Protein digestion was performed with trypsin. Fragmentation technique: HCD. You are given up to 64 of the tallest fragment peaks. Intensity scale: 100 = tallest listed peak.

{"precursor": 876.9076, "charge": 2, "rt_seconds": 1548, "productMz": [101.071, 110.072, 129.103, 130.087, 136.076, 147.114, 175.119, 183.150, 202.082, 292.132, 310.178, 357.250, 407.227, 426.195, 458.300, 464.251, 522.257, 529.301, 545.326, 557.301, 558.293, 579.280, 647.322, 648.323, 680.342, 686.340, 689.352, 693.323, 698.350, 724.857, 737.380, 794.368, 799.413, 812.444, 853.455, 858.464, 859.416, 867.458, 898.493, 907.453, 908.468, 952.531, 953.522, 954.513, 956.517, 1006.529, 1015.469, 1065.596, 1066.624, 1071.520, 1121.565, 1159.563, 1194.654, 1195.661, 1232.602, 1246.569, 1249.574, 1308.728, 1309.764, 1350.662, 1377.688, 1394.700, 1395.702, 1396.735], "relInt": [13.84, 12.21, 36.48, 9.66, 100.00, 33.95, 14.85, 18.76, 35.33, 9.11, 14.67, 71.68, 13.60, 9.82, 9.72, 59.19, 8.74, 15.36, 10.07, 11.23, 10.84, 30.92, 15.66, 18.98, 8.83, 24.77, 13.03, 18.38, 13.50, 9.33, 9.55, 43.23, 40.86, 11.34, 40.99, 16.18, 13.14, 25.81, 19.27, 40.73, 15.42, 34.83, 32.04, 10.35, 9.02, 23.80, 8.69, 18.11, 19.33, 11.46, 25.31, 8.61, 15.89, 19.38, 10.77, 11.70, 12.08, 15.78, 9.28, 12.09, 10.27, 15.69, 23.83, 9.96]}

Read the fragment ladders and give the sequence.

From precursor m/z 876.9076 and charge 2+, the neutral mass comes to 1751.801 Da.

y series from the C-terminal end, starting value H2O + H+ (19.018):
y1 147.114: +128.096 = K
y2 310.178: +163.064 = Y
y3 407.227: +97.049 = P
y4 464.251: +57.024 = G
y5 579.280: +115.029 = possibly D
y6 693.323: +114.043 = N
y7 794.368: +101.045 = T
y8 907.453: +113.085 = L/I
y9 1006.529: +99.076 = V
y10 1121.565: +115.036 = D
y12 1350.662: +229.097 = a gap consistent with Q + T
Whole peptide (MH+) minus the last y ion: 402.15 = residues not identified by this step

These steps get as far as [402.15 Da][229.097 Da]DVLTN[115.029 Da]GPYK, leaving the gaps open. I and L are not distinguished.

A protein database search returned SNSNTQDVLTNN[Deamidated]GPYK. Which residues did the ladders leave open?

The gap of 402.15 is SNSN, calculated 402.150.
The gap of 229.097 is TQ, calculated 229.106.
The gap of 115.029 is N[Deamidated], calculated 115.027.
Whole peptide: calculated 1751.796 Da, measured 1751.801.

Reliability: 0.99
Annotation:
101.071 → imm(Q)
129.103 → y1-H2O
130.087 → y1-NH3
136.076 → imm(Y)
147.114 → y1
202.082 → b2
310.178 → y2
407.227 → y3
464.251 → y4
579.280 → y5
693.323 → y6
794.368 → y7
907.453 → y8
1006.529 → y9
1121.565 → y10
1232.602 → y11-NH3
1350.662 → y12